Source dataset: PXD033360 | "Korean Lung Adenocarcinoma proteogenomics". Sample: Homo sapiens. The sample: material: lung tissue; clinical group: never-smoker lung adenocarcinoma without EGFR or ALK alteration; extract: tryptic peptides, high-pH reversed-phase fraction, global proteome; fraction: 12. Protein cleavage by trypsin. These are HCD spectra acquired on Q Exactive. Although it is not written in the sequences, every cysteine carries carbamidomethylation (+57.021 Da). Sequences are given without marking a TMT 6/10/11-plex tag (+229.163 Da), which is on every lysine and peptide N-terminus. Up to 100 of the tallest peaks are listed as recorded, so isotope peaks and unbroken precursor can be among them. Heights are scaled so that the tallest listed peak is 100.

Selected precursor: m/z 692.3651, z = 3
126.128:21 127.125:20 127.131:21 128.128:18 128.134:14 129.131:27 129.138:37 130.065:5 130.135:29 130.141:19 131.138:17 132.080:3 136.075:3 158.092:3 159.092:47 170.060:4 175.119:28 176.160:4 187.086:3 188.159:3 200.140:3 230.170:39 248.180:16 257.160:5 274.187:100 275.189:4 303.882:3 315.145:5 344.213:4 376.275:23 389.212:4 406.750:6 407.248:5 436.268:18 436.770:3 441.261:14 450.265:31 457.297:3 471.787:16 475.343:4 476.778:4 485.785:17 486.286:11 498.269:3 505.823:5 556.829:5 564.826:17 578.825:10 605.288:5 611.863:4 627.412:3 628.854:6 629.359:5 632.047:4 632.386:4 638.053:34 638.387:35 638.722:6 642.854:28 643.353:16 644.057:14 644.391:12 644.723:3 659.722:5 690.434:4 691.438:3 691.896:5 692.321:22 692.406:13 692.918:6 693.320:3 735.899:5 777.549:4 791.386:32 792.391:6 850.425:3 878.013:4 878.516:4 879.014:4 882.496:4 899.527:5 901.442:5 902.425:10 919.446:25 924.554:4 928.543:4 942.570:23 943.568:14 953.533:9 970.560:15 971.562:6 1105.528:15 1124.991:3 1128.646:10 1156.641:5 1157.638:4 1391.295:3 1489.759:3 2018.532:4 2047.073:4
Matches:
1. RGALQGSAWQVSSEDVR (99%)
Calculated monoisotopic mass: 2074.0759 Da | Precursor error: -1.1 ppm | Cleavages seen: 10 of 16 | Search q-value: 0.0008
Peak assignments:
| m/z | ion |
|---|---|
| 126.13 | reporter |
| 127.13 | reporter |
| 127.13 | reporter |
| 128.13 | reporter |
| 128.13 | reporter |
| 129.13 | reporter |
| 129.14 | reporter |
| 130.14 | reporter |
| 130.14 | reporter |
| 131.14 | reporter |
| 158.09 | y1-17 |
| 159.09 | imm(W) |
| 175.12 | y1 |
| 230.17 | whole tag |
| 257.16 | y2-17 |
| 274.19 | y2 |
| 275.19 | y2 iso1 |
| 315.15 | int. WQ |
| 389.21 | y3 |
| 406.75 | b6^2+ |
| 407.25 | b6^2+ iso1 |
| 441.26 | b7-18^2+ |
| 450.27 | b7^2+ |
| 476.78 | b8-18^2+ |
| 485.79 | b8^2+ |
| 486.29 | b8^2+ iso1 |
| 578.83 | b9^2+ |
| 605.29 | y5 |
| 627.41 | b4 |
| 642.85 | b10^2+ |
| 643.35 | b10^2+ iso1 |
| 735.90 | b12^2+ |
| 791.39 | y7 |
| 792.39 | y7 iso1 |
| 882.50 | b7-17 |
| 899.53 | b7 |
| 902.43 | y8-17 |
| 919.45 | y8 |
| 942.57 | a8 |
| 943.57 | a8 iso1 |
| 953.53 | b8-17 |
| 970.56 | b8 |
| 971.56 | b8 iso1 |
| 1105.53 | y9 |
| 1128.65 | a9 |
| 1156.64 | b9 |
| 1157.64 | b9 iso1 |